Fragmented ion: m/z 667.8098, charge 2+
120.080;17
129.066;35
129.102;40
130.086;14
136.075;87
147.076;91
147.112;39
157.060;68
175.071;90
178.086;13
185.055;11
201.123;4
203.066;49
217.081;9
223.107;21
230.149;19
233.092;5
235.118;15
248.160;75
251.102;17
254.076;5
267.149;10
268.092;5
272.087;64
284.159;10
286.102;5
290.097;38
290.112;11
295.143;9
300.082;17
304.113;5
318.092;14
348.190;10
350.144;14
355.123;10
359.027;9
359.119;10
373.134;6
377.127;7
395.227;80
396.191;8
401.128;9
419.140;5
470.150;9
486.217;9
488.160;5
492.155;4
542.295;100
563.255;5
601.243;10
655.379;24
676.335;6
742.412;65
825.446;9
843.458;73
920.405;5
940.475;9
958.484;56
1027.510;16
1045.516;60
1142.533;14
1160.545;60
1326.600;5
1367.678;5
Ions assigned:
y1	147.112
y2	248.160
y3	395.227
y4	542.295
y5	655.379
y6	742.412
y7	843.458
y8	958.484
y9	1045.516
y10	1160.545
b2	175.071
b3	290.097
b4	377.127
b5	492.155
y1-18	129.102
y1-17	130.086
y2-18	230.149
y7-18	825.446
y8-18	940.475
y9-18	1027.510
y10-18	1142.533
b2-18	157.060
b3-18	272.087
b4-18	359.119
a2	147.076
internal SN[+0.9840]-18	185.055
internal SI	201.123
internal SN[+0.9840]	203.066
internal DT	217.081
internal FF-28	267.149
internal SDT-18	286.102
internal FF	295.143
internal N[+0.9840]SD-18	300.082
internal SDT	304.113
internal N[+0.9840]SD	318.092
internal SIF	348.190
internal FFT	396.191
internal N[+0.9840]SDT	419.140
imm. F	120.080
Match: SSN[+0.9840]SDTSIFFTK
Reliability: very strong, 99%
Other contenders: none in contention
PTMs: deamidation on N3; Molecular formula: C58H87N13O23; Error: +1.0 ppm; Species: Saccharomyces cerevisiae; Order not fixed by the main ion series: none

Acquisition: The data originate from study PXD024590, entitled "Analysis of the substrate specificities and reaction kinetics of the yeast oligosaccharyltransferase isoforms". The sample analysed here came from Saccharomyces cerevisiae. The peptides result from digestion with trypsin. Mass spectrometer: Q Exactive. Fragmentation method: HCD.